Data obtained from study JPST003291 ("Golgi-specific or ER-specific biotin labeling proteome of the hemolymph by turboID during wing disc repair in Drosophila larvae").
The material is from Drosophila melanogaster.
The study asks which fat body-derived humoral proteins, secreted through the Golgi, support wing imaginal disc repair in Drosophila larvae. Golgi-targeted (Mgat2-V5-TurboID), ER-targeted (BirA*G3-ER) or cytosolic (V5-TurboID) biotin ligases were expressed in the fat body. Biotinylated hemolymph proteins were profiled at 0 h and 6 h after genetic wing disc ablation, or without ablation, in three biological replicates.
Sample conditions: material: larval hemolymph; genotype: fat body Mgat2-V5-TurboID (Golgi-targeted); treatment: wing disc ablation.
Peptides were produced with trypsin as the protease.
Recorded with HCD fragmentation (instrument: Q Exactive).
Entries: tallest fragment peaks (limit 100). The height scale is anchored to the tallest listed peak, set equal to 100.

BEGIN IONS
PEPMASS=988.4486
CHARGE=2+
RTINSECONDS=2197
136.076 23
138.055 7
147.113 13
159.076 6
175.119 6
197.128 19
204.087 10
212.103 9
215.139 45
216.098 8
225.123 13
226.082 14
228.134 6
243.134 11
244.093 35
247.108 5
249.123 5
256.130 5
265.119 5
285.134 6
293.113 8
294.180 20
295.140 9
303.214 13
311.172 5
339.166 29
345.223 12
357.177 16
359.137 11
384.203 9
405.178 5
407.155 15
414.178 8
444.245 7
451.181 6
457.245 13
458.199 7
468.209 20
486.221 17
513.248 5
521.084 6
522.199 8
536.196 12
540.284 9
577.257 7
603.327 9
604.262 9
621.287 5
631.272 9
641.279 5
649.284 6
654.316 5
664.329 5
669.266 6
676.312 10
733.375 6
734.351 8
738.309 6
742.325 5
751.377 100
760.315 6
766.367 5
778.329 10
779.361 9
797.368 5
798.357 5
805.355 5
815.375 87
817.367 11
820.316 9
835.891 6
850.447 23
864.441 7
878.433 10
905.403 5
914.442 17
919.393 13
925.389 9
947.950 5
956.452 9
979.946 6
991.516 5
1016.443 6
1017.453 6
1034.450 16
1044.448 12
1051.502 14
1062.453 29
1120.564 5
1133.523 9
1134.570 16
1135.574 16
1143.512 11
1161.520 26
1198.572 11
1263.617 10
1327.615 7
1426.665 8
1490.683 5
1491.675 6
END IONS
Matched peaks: immonium Y = 136.076, y1 = 147.113, VP internal = 197.128, PN internal = 212.103, a2 = 215.139, NE-CO internal = 216.098, b2-H2O = 225.123, NE-H2O internal = 226.082, IN internal = 228.134, b2 = 243.134, NE internal = 244.093, EY-CO internal = 265.119, FH internal = 285.134, EY internal = 293.113, y2 = 294.180, VPN internal = 311.172, b3-H2O = 339.166, b3 = 357.177, PNM[+15.9949] internal = 359.137, FHV internal = 384.203, NEY internal = 407.155, EFH internal = 414.178, y3 = 457.245, b4-H2O = 468.209, b4 = 486.221, EFHV internal = 513.248, PNM[+15.9949]Y internal = 522.199, NEYE internal = 536.196, y4-CH4SO = 540.284, a5 = 621.287, b5-H2O = 631.272, b5 = 649.284, PNM[+15.9949]YF internal = 669.266, y6-CH4SO = 751.377, b6 = 778.329, y6 = 815.375, y7-CH4SO = 850.447, y7 = 914.442, b7 = 925.389, precursor-CH4SO 2+ = 956.452, b8-H2O = 1044.448, y8 = 1051.502, b8 = 1062.453, a9 = 1133.523, y9-CH4SO = 1134.570, y9-CH4SO M+1 = 1135.574, b9-H2O = 1143.512, b9 = 1161.520, y9 = 1198.572, y10-CH4SO = 1263.617, y10 = 1327.615, y11 = 1490.683, y11 M+1 = 1491.675
Proposed peptide: EINEYEFHVPNM[+15.9949]YFK
Confidence: confident
Mods: oxidation on M12
Elemental formula: C92H126N20O27S
Share of listed intensity explained: 72%
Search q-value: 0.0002
Precursor neutral mass: 1974.883 Da